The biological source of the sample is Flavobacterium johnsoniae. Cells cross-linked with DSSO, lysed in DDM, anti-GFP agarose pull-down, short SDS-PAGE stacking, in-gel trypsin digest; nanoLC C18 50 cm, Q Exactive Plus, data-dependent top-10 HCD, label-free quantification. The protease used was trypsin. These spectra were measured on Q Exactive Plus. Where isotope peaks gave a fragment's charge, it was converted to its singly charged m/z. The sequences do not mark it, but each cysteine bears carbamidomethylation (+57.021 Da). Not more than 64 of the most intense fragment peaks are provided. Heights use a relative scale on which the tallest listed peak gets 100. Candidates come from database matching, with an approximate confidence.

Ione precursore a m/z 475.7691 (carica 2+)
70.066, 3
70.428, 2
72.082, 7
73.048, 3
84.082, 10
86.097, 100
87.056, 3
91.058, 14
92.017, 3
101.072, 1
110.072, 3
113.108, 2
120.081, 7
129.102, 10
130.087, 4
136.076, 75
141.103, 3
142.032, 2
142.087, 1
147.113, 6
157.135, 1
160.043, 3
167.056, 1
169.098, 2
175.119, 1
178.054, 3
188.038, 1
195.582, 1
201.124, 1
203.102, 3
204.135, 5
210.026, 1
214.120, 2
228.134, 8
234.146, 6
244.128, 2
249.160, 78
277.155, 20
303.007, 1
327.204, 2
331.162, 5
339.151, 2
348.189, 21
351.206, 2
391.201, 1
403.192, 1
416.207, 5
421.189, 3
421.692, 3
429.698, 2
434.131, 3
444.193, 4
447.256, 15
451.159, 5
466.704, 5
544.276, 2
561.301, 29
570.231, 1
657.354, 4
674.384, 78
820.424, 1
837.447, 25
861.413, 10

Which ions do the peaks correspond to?
m/z 86.097: immonium L/I
m/z 674.384: y6
m/z 249.160: a2
m/z 136.076: immonium Y
m/z 561.301: y5
m/z 837.447: y7
m/z 348.189: y3
m/z 277.155: b2
m/z 447.256: y4
m/z 129.102: y1-H2O
m/z 84.082: immonium K-NH3
m/z 228.134: internal LN
m/z 72.082: immonium V
m/z 147.113: y1
m/z 234.146: y2
m/z 331.162: y3-NH3
m/z 130.087: y1-NH3
m/z 657.354: y6-NH3
m/z 87.056: immonium N
m/z 544.276: y5-NH3
m/z 327.204: internal LNV
m/z 214.120: internal NV
m/z 820.424: y7-NH3
m/z 391.201: internal YLN

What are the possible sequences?
* LYLNVNSK (confidence 99%)

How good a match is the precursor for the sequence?
The deviation from the calculated m/z of 475.7689 is +0.4 ppm.

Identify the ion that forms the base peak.
The ion at m/z 86.097 is immonium L/I, corresponding to the immonium ion of leucine or isoleucine.

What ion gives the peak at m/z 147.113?
The ion y1 gives the peak at m/z 147.113; it corresponds to the last residue (K), charge 1+.

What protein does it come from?
Putative auto-transporter adhesin, head GIN domain (SAMN05444388_103180, A0A1M5KRB3), residues 152 to 159; number of other genes with the same peptide: 1.